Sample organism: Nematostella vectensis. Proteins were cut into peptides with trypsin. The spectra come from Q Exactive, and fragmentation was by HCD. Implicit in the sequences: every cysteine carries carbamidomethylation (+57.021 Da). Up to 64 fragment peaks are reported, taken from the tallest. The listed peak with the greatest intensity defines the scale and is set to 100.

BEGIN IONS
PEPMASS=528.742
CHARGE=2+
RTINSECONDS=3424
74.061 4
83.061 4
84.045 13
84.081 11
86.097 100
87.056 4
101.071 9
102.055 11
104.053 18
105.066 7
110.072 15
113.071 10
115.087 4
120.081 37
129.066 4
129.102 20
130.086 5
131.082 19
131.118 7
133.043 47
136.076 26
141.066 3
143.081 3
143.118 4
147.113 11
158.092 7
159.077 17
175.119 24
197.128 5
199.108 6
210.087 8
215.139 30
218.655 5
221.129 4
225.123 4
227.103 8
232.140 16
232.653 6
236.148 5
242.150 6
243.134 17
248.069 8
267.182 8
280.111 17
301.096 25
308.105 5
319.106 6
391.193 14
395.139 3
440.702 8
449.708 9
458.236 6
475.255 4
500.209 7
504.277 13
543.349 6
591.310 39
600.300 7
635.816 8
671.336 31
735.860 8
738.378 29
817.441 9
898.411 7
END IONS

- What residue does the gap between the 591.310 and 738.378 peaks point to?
  Subtraction gives 147.068, which matches the residue mass of phenylalanine (F) (147.068).

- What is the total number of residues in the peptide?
  9 residues.

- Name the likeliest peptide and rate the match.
  ASCFSLSER
Estimated probability: 99%
Lower-ranked matches: nothing close

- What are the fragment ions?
  175.119 y(1), 391.193 y(3), 504.277 y(4), 591.310 y(5), 738.378 y(6), 898.411 y(7), 449.708 y(7)(2+), 159.077 b(2), 319.106 b(3), 158.092 y(1)-NH3, 440.702 y(7)-H2O(2+), 141.066 b(2)-H2O, 301.096 b(3)-H2O, 131.082 a(2), 248.069 int(SC), 280.111 int(CF-CO), 308.105 int(CF), 395.139 int(SCF), 84.045 imm E-H2O, 86.097 imm L/I, 102.055 imm E, 120.081 imm F, 133.043 imm C(cam)